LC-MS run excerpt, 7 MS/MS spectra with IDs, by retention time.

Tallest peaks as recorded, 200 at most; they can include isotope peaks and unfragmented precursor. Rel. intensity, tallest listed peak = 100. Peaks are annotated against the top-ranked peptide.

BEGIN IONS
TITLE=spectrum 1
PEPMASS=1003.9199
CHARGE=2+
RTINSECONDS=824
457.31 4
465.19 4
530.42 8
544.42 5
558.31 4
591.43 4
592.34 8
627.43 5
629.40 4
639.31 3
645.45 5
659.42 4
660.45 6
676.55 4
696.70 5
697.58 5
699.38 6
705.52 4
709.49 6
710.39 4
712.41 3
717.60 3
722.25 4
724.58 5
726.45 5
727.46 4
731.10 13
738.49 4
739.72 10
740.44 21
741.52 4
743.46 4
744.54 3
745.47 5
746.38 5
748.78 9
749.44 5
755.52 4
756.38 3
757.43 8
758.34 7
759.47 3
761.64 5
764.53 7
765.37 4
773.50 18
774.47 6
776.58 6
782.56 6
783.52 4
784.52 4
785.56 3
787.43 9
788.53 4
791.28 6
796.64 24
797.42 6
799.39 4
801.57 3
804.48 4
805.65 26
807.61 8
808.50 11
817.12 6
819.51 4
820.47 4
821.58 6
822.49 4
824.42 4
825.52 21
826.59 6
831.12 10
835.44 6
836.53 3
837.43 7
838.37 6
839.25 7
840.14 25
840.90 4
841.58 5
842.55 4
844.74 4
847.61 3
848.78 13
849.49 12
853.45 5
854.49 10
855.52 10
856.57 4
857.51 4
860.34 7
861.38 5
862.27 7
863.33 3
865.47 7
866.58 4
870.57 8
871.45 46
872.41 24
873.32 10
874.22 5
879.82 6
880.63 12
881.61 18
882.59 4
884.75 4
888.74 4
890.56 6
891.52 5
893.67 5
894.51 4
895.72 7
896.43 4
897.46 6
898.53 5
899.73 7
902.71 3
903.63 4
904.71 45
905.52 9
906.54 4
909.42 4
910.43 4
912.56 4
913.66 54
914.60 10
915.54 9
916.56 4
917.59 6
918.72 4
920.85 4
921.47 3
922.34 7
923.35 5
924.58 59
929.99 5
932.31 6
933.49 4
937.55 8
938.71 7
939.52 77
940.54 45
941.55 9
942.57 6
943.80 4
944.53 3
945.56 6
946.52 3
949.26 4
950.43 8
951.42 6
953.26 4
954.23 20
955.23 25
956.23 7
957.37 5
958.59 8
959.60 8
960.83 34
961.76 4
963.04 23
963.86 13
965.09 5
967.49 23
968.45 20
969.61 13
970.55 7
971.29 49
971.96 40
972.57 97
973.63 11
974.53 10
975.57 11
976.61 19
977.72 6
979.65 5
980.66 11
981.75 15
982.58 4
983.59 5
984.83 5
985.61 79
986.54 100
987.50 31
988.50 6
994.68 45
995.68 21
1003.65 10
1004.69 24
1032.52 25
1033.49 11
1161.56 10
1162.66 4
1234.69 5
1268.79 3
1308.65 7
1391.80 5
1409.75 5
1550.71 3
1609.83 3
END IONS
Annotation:
699.38  y6
975.57  y8 +EM[Oxidation]
1550.71  y14
457.31  b3 +RYH
558.31  b4 +T
645.45  b5 +S
773.50  b6 +Q
860.34  b7 +S
1032.52  b9 +GD
1161.56  b10 +E
1308.65  b11 +M[Oxidation]
1609.83  b14 +TSL
913.66  b16++ +SE
994.68  prec-H2O++
774.47  b6 iso1
861.38  b7 iso1
1033.49  b9 iso1
1162.66  b10 iso1
Ranking: {"RYHTSQSGDEM[Oxidation]TSLSEY": "high"}
Cleavages seen: 10 of 16

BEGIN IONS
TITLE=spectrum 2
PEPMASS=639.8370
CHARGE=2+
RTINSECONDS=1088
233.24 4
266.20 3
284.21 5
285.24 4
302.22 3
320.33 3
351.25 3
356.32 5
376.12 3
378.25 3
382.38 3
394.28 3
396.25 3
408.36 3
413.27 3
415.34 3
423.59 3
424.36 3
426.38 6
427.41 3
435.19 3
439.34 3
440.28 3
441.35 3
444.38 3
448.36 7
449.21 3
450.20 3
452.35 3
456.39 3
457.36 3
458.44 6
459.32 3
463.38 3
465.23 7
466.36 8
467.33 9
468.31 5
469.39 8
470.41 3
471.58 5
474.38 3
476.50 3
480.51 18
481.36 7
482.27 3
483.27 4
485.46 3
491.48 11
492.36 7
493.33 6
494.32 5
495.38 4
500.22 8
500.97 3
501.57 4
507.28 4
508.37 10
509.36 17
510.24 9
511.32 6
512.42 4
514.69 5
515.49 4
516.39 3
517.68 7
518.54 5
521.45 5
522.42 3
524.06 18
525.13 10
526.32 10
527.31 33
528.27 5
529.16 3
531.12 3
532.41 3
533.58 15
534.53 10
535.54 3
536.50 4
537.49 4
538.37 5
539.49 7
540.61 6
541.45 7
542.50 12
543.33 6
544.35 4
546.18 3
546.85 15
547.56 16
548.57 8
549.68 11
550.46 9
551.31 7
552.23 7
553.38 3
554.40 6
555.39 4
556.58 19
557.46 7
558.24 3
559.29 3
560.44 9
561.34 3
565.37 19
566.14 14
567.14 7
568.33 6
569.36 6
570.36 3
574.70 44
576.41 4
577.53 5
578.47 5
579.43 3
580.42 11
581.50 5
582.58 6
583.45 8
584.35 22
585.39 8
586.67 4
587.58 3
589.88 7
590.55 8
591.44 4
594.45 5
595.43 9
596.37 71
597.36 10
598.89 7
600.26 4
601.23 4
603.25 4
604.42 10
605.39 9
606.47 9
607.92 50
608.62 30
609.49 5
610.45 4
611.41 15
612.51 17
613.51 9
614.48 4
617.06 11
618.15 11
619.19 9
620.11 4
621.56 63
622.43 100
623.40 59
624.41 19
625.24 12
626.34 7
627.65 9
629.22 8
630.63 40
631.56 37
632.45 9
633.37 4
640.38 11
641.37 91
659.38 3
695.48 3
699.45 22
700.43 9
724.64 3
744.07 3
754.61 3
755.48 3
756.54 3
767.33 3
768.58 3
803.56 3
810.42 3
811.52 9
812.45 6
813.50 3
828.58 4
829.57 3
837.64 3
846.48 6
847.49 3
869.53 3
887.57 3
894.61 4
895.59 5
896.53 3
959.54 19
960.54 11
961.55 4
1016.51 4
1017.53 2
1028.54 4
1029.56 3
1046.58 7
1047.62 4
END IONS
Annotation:
233.24  y2 +TL
580.42  y5 +M[Oxidation]IS
810.42  y7 +DD
356.32  b3 +RKA
469.39  b4 +L
584.35  b5 +D
699.45  b6 +D
846.48  b7 +M[Oxidation]
959.54  b8 +I
1046.58  b9 +S
574.70  b10++ +T
452.35  b4-NH3
630.63  prec-H2O++
470.41  b4 iso1
581.50  y5 iso1
585.39  b5 iso1
700.43  b6 iso1
847.49  b7 iso1
960.54  b8 iso1
1047.62  b9 iso1
Ranking: {"RKALDDM[Oxidation]ISTL": "high"}
Cleavages seen: 8 of 10

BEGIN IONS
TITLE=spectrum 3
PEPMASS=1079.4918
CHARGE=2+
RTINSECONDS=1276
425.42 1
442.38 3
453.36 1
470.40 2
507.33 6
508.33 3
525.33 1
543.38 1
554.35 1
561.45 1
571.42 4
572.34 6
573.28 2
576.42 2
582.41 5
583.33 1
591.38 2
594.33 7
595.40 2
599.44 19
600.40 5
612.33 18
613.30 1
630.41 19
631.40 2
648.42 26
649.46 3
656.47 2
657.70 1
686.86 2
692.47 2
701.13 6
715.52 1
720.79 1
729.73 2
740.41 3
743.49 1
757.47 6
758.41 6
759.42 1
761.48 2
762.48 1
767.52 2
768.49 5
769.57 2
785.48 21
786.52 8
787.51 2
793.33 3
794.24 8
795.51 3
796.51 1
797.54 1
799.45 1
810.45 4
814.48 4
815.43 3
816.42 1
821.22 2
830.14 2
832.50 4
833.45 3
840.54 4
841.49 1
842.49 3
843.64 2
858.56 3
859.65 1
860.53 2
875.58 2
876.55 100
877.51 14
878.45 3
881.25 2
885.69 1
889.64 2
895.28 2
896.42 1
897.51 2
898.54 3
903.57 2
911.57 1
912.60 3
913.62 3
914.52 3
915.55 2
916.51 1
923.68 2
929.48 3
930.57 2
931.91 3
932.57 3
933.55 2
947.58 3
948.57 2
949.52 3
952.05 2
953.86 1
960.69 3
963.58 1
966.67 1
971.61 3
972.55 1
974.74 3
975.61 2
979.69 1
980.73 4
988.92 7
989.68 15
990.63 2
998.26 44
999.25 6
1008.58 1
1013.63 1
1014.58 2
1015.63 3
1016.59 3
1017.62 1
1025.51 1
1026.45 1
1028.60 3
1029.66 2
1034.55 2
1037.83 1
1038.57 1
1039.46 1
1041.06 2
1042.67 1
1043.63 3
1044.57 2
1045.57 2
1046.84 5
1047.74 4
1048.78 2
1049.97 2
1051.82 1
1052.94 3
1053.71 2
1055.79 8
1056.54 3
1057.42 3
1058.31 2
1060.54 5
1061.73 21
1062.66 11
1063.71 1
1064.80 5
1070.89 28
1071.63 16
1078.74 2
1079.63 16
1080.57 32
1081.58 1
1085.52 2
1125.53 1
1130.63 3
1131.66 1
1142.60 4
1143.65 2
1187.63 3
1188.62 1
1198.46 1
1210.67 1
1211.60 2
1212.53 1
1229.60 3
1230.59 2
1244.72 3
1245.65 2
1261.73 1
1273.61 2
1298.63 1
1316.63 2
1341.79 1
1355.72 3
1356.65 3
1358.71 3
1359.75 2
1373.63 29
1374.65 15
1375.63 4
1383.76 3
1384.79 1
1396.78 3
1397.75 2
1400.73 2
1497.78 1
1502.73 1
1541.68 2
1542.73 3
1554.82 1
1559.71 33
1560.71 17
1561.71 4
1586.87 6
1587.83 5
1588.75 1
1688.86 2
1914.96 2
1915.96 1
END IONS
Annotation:
971.61  y11
1028.60  y12 +G
1085.52  y13 +G
1142.60  y14 +G
1229.60  y15 +S
1316.63  y16 +S
1373.63  y17 +G
1559.71  y19 +GE
470.40  b4
599.44  b5 +E
656.47  b6 +G
785.48  b7 +E
842.49  b8 +G
929.48  b9 +S
1016.59  b10 +S
1130.63  b12 +GG
1187.63  b13 +G
1244.72  b14 +G
740.41  y9-H2O
897.51  y10-NH3
1542.73  y19-NH3
582.41  b5-NH3
768.49  b7-NH3
912.60  b9-NH3
1056.54  b11-NH3
1383.76  b15-NH3
442.38  a4
571.42  a5
757.47  a7
814.48  a8
1045.57  a11
1070.89  prec-H2O++
583.33  b5-NH3 iso1
600.40  b5 iso1
769.57  b7-NH3 iso1
786.52  b7 iso1
930.57  b9 iso1
972.55  y11 iso1
1017.62  b10 iso1
1029.66  y12 iso1
1057.42  b11-NH3 iso1
1131.66  b12 iso1
1143.65  y14 iso1
1188.62  b13 iso1
1230.59  y15 iso1
1245.65  b14 iso1
1374.65  y17 iso1
1384.79  b15-NH3 iso1
1560.71  y19 iso1
Ranking: {"RSLLEGEGSSGGGGRGGGSFGGGY": "high"}
Cleavages seen: 11 of 23

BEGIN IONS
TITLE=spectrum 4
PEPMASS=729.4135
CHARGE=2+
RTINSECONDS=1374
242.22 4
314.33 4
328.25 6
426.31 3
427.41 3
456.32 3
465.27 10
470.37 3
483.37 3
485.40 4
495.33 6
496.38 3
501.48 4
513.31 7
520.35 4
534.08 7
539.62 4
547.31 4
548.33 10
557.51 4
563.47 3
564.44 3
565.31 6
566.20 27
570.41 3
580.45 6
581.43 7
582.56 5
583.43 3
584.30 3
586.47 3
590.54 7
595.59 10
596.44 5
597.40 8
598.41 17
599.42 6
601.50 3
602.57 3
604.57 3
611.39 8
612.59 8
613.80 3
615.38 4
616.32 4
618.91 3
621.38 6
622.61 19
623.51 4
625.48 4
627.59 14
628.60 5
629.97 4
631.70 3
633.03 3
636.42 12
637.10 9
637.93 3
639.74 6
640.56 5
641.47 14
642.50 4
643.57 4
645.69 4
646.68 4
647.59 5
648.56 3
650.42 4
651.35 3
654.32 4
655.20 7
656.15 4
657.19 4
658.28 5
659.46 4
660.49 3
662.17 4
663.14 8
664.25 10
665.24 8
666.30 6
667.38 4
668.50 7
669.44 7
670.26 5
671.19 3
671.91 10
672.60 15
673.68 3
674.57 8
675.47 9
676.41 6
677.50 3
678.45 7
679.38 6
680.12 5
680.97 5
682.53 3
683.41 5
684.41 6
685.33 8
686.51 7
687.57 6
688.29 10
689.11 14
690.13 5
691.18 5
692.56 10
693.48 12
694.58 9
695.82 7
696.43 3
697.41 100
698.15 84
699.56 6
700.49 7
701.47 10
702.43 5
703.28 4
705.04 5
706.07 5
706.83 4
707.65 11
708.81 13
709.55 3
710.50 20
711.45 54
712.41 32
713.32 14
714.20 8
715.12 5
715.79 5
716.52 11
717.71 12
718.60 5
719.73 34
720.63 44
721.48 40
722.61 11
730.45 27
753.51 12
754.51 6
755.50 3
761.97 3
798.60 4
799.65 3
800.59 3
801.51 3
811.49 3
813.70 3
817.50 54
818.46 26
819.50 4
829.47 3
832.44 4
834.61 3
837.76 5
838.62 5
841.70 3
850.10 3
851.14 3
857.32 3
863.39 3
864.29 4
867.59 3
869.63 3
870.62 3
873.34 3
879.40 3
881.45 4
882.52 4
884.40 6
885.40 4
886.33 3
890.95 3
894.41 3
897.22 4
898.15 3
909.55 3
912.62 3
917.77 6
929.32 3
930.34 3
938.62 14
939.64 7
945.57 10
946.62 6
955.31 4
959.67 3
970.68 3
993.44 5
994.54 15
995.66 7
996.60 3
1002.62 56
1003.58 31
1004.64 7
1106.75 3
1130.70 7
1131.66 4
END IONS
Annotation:
465.27  y3 +IM[Oxidation]W
621.38  y4 +R
817.50  y6 +PV
945.57  y7 +K
1002.62  y8 +G
566.20  y9++ +K
622.61  y10++ +I
671.91  y11++ +V
328.25  b3 +DVI
456.32  b4 +K
641.47  b6 +GK
1106.75  b10
627.59  b11++ +M[Oxidation]
720.63  prec-H2O++
642.50  b6 iso1
818.46  y6 iso1
946.62  y7 iso1
1003.58  y8 iso1
Ranking: {"DVIKGKPVRIM[Oxidation]W": "high"}
Cleavages seen: 10 of 11

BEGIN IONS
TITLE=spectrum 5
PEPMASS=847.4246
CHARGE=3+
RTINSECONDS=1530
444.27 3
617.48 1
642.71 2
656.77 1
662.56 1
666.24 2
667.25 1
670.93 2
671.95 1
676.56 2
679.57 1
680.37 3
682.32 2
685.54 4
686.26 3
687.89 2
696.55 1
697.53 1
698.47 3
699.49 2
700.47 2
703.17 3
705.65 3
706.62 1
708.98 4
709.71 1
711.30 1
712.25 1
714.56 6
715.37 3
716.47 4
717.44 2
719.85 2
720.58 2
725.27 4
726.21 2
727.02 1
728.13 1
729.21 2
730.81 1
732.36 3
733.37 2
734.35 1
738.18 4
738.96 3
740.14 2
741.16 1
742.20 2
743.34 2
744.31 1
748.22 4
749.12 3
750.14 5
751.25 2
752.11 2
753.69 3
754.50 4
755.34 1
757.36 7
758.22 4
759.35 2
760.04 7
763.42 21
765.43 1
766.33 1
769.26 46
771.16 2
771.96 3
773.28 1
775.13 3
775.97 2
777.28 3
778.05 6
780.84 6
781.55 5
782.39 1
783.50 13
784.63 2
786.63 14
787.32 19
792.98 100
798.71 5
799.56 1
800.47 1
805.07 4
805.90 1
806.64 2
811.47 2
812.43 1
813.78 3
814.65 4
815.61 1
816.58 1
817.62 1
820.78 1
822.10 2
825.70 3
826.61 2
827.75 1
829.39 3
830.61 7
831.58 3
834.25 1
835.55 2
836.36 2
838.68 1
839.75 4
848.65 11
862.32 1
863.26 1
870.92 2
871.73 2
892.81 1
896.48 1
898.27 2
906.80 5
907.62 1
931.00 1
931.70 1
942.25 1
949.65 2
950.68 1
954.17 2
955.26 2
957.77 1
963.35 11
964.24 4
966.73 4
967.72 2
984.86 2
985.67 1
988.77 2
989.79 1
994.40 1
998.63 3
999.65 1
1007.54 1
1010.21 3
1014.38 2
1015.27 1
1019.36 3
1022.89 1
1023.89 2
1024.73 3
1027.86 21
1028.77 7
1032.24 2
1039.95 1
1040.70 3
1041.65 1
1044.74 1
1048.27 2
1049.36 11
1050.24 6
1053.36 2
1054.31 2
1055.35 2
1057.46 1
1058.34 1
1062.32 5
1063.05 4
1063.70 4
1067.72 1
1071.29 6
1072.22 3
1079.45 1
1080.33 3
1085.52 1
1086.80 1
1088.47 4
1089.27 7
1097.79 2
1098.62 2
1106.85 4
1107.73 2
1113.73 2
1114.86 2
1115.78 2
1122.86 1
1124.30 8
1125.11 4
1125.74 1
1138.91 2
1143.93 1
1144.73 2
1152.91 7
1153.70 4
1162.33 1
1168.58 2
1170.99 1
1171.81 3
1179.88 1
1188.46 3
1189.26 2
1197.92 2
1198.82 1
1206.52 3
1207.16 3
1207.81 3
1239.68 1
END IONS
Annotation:
792.98  y14++
1049.36  y18++
444.27  b4
963.35  b17++
1027.86  b18++ +E
786.63  b21-H2O+++
Ranking: {"KAEDEVQRERVSAKNALESYAF": "high"}
Cleavages seen: 4 of 21

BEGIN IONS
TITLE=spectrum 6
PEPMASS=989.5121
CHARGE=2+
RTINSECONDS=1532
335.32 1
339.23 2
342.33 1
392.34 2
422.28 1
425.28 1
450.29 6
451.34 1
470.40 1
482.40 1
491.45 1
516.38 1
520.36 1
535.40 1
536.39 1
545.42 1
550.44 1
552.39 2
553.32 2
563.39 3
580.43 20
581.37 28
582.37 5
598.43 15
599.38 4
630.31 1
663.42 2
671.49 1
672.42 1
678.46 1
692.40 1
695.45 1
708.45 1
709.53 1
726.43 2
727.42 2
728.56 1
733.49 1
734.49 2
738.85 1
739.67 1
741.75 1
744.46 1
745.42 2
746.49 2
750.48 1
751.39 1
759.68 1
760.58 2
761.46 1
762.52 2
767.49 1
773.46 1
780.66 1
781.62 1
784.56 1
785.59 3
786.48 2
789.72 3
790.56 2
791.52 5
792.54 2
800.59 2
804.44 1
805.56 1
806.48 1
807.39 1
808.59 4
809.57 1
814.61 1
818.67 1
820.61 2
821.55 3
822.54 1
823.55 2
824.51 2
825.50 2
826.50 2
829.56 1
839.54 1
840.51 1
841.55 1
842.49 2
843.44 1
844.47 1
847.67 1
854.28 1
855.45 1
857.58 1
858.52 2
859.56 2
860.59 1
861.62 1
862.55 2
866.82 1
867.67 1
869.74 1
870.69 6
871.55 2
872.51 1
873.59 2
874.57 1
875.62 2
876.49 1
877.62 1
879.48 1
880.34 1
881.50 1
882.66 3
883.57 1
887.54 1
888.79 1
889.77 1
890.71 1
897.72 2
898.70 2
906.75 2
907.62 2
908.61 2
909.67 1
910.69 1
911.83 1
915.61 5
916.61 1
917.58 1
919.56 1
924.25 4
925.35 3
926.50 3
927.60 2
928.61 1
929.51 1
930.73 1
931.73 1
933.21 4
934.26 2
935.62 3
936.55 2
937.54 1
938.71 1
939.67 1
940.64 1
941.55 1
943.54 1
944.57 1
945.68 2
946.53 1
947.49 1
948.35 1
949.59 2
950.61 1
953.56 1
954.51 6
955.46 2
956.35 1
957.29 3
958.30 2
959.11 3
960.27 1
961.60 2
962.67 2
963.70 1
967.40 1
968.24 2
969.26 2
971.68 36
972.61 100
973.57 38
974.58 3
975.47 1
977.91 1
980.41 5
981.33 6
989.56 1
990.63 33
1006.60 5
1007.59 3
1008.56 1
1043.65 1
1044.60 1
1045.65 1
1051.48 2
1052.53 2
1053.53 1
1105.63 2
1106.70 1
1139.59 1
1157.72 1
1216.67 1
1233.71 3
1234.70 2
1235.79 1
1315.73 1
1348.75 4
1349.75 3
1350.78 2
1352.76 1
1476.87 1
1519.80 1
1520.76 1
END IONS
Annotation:
821.55  y7
935.62  y8 +N
1006.60  y9 +A
1105.63  y10 +V
553.32  y10++
1233.71  y11 +Q
1348.75  y12 +D
882.66  y16++
933.21  y17++ +T
745.42  b7
972.61  b9 +QV
954.51  b9-H2O
822.54  y7 iso1
936.55  y8 iso1
955.46  b9-H2O iso1
973.57  b9 iso1
1007.59  y9 iso1
1106.70  y10 iso1
1234.70  y11 iso1
1349.75  y12 iso1
Ranking: {"ITGETKDQVANSAFVERL": "high"}
Cleavages seen: 8 of 17

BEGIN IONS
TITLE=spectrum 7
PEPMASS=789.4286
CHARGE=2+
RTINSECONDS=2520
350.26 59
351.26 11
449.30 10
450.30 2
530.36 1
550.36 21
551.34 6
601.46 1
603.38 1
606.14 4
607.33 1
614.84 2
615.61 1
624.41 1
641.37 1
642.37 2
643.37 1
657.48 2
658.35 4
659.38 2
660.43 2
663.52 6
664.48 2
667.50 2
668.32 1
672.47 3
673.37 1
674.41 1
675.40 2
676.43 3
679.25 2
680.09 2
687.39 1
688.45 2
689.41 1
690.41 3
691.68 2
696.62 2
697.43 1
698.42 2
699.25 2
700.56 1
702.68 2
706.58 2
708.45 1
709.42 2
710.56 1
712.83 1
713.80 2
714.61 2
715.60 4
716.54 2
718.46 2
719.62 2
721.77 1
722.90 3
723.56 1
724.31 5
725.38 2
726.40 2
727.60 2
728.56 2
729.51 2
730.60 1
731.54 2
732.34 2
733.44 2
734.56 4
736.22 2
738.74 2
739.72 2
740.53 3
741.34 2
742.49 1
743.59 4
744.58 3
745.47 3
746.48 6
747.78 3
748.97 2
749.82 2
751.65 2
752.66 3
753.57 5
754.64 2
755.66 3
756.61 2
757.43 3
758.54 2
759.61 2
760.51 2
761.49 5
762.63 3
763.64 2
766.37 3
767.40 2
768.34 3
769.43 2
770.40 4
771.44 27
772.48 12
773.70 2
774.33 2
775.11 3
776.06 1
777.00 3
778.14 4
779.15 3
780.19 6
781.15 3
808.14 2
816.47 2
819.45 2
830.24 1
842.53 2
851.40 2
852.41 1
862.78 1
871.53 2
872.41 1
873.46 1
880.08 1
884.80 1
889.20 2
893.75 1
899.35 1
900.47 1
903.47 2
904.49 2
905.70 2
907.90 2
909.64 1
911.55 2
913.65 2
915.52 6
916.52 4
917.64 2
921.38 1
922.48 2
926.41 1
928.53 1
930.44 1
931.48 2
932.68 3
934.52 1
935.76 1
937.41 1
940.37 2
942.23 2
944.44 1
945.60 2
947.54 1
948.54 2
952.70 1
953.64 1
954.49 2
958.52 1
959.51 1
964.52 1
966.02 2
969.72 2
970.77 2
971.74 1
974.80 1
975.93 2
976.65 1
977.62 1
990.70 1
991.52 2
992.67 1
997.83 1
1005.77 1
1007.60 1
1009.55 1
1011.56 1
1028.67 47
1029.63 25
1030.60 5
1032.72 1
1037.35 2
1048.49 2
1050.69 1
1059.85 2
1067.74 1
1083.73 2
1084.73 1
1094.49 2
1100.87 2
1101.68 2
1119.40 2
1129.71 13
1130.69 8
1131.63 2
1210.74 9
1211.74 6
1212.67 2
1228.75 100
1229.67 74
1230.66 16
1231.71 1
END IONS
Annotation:
350.26  y3 +PAY
449.30  y4 +V
550.36  y5 +T
663.52  y6 +I
915.52  b9
1028.67  b10 +I
1129.71  b11 +T
1228.75  b12 +V
1210.74  b12-H2O
1101.68  a11
351.26  y3 iso1
450.30  y4 iso1
551.34  y5 iso1
664.48  y6 iso1
916.52  b9 iso1
1029.63  b10 iso1
1229.67  b12 iso1
Ranking: {"LGYPVTNAVITVPAY": "fairly high"}
Cleavages seen: 4 of 14

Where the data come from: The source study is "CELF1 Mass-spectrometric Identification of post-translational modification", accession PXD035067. Sample from Homo sapiens. Sample conditions: strain: MCF-10A; material: cells, GFP-CELF1 immunoprecipitate gel band; genotype: overexpression of GFP-tagged wild-type CELF1; extract: chymotrypsin digest. Proteins were subjected to digestion with chymotrypsin. Fragmentation was carried out by CID, with Orbitrap Fusion Lumos as the instrument. The fragment scans are low resolution (about ±0.5 m/z).